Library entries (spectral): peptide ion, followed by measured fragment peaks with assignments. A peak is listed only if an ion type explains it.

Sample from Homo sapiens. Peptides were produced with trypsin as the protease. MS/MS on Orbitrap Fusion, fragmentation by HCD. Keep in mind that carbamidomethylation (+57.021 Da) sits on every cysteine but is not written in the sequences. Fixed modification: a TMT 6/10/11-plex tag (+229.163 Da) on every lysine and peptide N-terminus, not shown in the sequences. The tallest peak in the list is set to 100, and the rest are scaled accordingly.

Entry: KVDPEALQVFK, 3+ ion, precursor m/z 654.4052
(120.080,9) F immonium;(227.103,3) int. PE;(230.170,31) whole tag;(242.151,3) int. LQ;(294.217,4) b_1^2;(298.139,4) int. PEA;
(376.275,26) y_1;(401.264,100) b_3^2;(449.792,2) b_4^2;(514.314,23) b_5^2;(523.344,30) y_2;(549.830,22) b_6^2;
(587.428,4) b_1;(606.375,9) b_7^2;(622.413,15) y_3;(670.402,7) b_8^2;(733.447,6) y_4-17;(750.466,10) y_4;
(801.520,15) b_3;(863.554,5) y_5;(934.590,3) y_6;(1027.623,4) b_5;(1098.659,6) b_6;(1160.685,11) y_8;
(1211.745,2) b_7
Confidence in the match: 99%

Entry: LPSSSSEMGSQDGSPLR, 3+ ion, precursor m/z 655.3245
(158.092,10) y_1-17;(175.119,46) y_1;(230.170,100) whole tag;(315.259,9) a_1;(343.254,30) b_1;(385.255,9) y_3;
(527.338,9) b_3;(529.304,28) y_5;(596.360,7) b_4-18;(614.376,24) b_4;(644.334,19) y_6;(683.399,10) b_5-18;
(701.411,34) b_5;(770.426,11) b_6-18;(788.437,8) b_6;(889.481,11) a_7;(916.452,26) y_9;(917.468,35) b_7;
(1048.505,8) b_8
Confidence in the match: 99%

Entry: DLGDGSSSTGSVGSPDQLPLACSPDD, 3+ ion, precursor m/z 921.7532
(145.060,4) int. GS;(157.097,12) int. VG;(183.149,27) int. LP-28;(185.091,26) int. SP;(211.143,25) int. LP;(213.086,48) int. PD;
(230.169,9) whole tag;(249.071,14) y_2;(282.180,23) int. PLA;(300.118,10) int. SPD;(328.112,9) y_3-18;(341.144,38) int. PDQ;
(345.197,11) b_1;(346.123,100) y_3;(415.149,5) y_4-18;(433.155,23) y_4;(442.212,8) int. PLAC;(454.228,10) int. PDQL;
(458.280,8) b_2;(515.302,6) b_3;(529.243,8) int. PLACS;(630.328,33) b_4;(687.350,16) b_5;(746.388,5) a_6;
(756.373,10) b_6-18;(774.382,24) b_6;(833.415,4) a_7;(843.404,12) b_7-18;(861.411,19) b_7;(874.363,13) y_8;
(930.434,12) b_8-18;(948.444,15) b_8;(1031.487,6) b_9-18;(1049.494,10) b_9;(1106.513,10) b_10;(1165.544,7) a_11;
(1175.534,22) b_11-18;(1193.549,21) b_11;(1264.620,5) a_12;(1274.588,7) b_12-18;(1292.611,13) b_12;(1349.630,8) b_13;
(1408.667,7) a_14;(1418.672,5) b_14-18;(1436.660,14) b_14
Confidence in the match: 99%

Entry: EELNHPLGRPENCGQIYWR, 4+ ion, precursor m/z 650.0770
(136.076,15) Y immonium;(158.092,6) y_1-17;(159.091,16) W immonium;(175.119,37) y_1;(183.149,20) int. PL-28;(211.144,7) int. PL;
(230.170,17) whole tag;(331.217,5) a_1;(344.172,8) y_2-17;(359.212,15) b_1;(361.197,7) y_2;(418.213,4) b_5-17^2;
(424.266,10) int. PLGR;(426.726,6) b_5^2;(460.258,10) a_2;(488.254,45) b_2;(507.236,5) y_3-17;(524.260,17) y_3;
(573.345,8) a_3;(601.339,41) b_3;(637.344,9) y_4;(661.801,5) y_10^2;(687.388,21) a_4;(715.381,88) b_4;
(768.362,14) y_12^2;(816.391,5) y_13-17^2;(822.424,12) y_6;(824.446,8) a_5;(824.904,28) y_13^2;(835.413,9) b_5-17;
(852.435,11) b_5;(864.419,4) y_14-18^2;(864.918,11) y_14-17^2;(873.431,100) y_14^2;(941.957,5) y_15^2;(982.452,7) y_7;
(1096.498,9) y_8;(1322.591,25) y_10
Confidence in the match: 99%

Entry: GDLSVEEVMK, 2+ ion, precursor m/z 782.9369
(230.170,100) whole tag;(259.196,4) a_1;(287.191,10) b_1;(358.162,4) int. VEE;(376.275,50) y_1;(402.218,70) b_2;
(487.306,6) a_3;(507.316,32) y_2;(515.301,18) b_3;(574.339,6) a_4;(584.323,7) b_4-18;(602.334,39) b_4;
(606.383,20) y_3;(673.411,10) a_5;(683.398,4) b_5-18;(701.403,21) b_5;(735.430,19) y_4;(773.933,9) prec-18^2;
(830.443,36) b_6;(846.455,5) y_5-18;(864.467,20) y_5;(931.492,12) a_7;(959.487,58) b_7;(963.538,10) y_6;
(1030.554,9) a_8;(1040.537,4) b_8-18;(1050.568,16) y_7;(1058.555,34) b_8;(1163.652,15) y_8;(1189.591,13) b_9;
(1278.672,4) y_9
Confidence in the match: 99%